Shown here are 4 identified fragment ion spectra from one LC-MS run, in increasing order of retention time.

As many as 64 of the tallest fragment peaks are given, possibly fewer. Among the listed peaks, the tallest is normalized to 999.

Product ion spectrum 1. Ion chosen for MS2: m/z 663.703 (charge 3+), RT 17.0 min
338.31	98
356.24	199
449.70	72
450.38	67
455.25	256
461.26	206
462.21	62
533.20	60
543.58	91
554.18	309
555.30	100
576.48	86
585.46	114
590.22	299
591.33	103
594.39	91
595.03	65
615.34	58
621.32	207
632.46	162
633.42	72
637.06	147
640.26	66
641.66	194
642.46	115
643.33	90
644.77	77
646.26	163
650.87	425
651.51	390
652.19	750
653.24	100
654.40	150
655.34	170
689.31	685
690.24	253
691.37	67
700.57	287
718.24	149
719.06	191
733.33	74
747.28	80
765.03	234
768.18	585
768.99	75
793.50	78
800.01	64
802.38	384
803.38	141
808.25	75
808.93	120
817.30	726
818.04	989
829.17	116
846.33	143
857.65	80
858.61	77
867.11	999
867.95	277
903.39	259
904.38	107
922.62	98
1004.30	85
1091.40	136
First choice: AGKVVVTKDSTTIVEGAGEK (very strong)
Monoisotopic mass: 1988.0790 Da; Protein match: Chaperonin GroEL (groEL, A0A2T5I8C0); Stretches of unproven order: A1-K3, K8-D9, S10-T11, E19-K20
Peak assignments: 867.11 y17^2, 817.30 y16^2, 689.31 y7, 768.18 y15^2, 650.87 b13^2, 802.38 y8, 554.18 b6, 590.22 y6, 700.57 b14^2, 903.39 y9, 455.25 b5, 690.24 y7 isotope, 765.03 b15^2, 461.26 y5, 356.24 b4, 655.34 b7, 718.24 y14^2, 803.38 y8 isotope, 1091.40 y11, 829.17 b17^2, 585.46 b12-H2O^2, 904.38 y9 isotope, 591.33 y6 isotope, 555.30 b6 isotope, 594.39 b12^2, 857.65 b18^2, 793.50 b16^2, 449.70 b9^2, 462.21 y5 isotope

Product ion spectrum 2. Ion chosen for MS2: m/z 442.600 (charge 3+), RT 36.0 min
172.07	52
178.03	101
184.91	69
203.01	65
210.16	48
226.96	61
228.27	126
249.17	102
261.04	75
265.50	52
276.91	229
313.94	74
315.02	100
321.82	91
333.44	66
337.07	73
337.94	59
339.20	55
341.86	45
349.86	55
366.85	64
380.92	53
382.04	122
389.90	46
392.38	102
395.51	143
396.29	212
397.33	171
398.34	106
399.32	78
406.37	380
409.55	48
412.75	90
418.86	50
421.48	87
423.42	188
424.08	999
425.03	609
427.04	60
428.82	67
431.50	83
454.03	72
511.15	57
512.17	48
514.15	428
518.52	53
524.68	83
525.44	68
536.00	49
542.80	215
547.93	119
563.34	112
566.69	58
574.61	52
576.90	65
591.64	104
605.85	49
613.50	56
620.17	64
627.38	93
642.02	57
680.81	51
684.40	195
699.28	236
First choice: SLTAGIVGLPNVGK (strong)
Monoisotopic mass: 1324.7715 Da; Protein match: Ribosome-binding ATPase YchF (ychF, A0A2T5IIE0); Stretches of unproven order: S1-L2, T3-I6, P10-K14
Peak assignments: 514.15 y5, 406.37 b9^2, 699.28 b8, 684.40 y7, 563.34 y12^2, 392.38 y8^2, 627.38 y6, 321.82 b7^2

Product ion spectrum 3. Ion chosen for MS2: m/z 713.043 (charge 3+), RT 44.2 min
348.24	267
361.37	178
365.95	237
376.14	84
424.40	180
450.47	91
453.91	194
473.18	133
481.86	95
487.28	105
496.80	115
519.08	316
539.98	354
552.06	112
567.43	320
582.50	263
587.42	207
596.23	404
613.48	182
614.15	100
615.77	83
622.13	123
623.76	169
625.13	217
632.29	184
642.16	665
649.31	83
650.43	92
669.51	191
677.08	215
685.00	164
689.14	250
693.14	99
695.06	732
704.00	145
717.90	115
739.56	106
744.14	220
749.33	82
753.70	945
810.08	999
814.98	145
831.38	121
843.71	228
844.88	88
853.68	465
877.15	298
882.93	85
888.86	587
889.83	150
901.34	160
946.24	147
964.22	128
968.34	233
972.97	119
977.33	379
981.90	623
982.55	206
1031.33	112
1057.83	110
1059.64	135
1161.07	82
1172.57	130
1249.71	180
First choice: THLQDATPLTLGQEISAWR (very strong)
Monoisotopic mass: 2136.0964 Da; Protein match: Fumarate hydratase class II (fumC, A0A2T5I976); Stretches of unproven order: T1-L9
Peak assignments: 810.08 b15^2, 753.70 b14^2, 981.90 b18^2, 888.86 b17^2, 853.68 b16^2, 596.23 b11^2, 977.33 b9, 539.98 b10^2, 519.08 y4, 689.14 b13^2, 625.13 b12^2, 587.42 b11-H2O^2, 632.29 y5, 361.37 y2, 1059.64 y9, 649.31 b6-NH3, 749.33 b7-H2O

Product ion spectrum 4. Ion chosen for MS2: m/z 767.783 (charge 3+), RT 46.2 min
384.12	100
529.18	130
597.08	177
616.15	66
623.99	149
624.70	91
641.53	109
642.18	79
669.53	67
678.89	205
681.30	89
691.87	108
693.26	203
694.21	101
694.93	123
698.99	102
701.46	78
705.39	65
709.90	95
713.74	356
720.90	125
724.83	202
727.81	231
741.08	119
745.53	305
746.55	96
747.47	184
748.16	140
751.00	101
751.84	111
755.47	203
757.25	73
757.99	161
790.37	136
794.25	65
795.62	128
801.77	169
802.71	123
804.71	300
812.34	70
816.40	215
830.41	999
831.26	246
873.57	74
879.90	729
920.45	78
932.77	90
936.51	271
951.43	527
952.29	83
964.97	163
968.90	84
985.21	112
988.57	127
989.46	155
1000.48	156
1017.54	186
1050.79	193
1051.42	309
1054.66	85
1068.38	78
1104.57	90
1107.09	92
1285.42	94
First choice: SLTAGIVGLPNVGKSTLFNAITK (strong)
Monoisotopic mass: 2300.3104 Da; Protein match: Ribosome-binding ATPase YchF (ychF, A0A2T5IIE0); Stretches of unproven order: S1-L2, G8-L9, P10-L17, F18-K23
Peak assignments: 830.41 y16^2, 879.90 y17^2, 1051.42 y21^2, 745.53 y14^2, 804.71 b17^2, 936.51 y18^2, 693.26 y6, 964.97 y19^2, 1000.48 y20^2, 694.21 y6 isotope, 1104.57 y10-H2O or b12-H2O, 681.30 b8-H2O, 642.18 b7, 701.46 y21^3, 812.34 b9

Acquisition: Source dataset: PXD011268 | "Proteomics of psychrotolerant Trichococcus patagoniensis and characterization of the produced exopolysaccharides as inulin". The biological source of the sample is Trichococcus patagoniensis. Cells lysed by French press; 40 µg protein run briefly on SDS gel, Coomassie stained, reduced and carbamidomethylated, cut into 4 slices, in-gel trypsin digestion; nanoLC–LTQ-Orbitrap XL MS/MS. The sample: strain: DSM 18806T; material: cells; treatment: growth at 30 °C; extract: French press lysate, in-gel tryptic digest; fraction: gel slice b. Protein cleavage by trypsin. Fragmentation method: CID. Expect fragment mass errors of up to 0.5 m/z.